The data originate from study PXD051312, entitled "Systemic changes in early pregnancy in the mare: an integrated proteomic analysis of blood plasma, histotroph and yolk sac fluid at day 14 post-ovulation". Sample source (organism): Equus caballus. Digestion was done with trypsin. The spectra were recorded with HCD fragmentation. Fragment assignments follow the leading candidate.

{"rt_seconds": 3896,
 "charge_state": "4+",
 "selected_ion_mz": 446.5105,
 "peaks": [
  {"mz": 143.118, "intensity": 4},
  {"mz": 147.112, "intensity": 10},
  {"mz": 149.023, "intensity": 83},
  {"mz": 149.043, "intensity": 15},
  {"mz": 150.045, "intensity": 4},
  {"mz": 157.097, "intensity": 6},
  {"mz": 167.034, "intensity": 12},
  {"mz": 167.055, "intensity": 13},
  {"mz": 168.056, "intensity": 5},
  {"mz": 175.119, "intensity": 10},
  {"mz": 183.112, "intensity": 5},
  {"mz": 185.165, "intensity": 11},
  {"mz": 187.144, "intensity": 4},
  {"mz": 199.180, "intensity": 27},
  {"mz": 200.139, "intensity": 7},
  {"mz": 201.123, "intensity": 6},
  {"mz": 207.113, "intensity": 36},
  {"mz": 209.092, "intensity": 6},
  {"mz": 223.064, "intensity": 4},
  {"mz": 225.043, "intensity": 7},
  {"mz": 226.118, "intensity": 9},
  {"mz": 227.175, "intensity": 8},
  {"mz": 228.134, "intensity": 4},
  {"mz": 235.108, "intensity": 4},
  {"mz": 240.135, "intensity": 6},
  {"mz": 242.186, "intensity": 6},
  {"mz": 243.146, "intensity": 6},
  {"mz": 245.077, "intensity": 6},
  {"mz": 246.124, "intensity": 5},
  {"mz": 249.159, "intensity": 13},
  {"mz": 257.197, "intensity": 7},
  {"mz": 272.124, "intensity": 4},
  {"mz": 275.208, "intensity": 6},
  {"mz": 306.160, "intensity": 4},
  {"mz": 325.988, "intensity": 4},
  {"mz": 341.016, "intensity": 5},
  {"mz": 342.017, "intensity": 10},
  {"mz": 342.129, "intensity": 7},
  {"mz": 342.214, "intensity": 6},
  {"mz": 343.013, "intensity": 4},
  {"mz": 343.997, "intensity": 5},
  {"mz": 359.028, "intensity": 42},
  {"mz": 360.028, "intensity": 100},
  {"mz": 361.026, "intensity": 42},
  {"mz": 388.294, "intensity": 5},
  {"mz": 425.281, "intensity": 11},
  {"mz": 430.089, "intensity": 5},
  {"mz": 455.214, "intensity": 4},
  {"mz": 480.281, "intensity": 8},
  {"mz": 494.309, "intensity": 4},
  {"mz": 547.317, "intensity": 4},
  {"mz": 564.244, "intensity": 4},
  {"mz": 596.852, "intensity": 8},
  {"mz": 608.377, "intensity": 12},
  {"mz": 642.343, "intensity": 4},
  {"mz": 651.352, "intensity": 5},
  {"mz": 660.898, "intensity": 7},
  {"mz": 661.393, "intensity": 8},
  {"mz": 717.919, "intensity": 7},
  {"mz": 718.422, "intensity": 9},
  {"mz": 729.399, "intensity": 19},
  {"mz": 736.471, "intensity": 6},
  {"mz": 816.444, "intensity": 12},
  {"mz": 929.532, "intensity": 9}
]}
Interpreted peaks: [(199.180, "a2"), (729.399, "y13++"), (816.444, "y7"), (147.112, "y1"), (929.532, "y8"), (227.175, "b2"), (257.197, "y2-H2O"), (275.208, "y2"), (388.294, "y3"), (651.352, "y11++"), (642.343, "y11-H2O++")]
Match: LLVGVDEKLSPEDIKK (0.90)
Calculated mass: 1782.0139 Da
Error: -0.5 ppm
Explained intensity: 15%
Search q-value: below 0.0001
Source protein: ATP-citrate synthase (ACLY, A0A3Q2KUC2)
Residues: 149-164
Precursor neutral mass: 1782.013 Da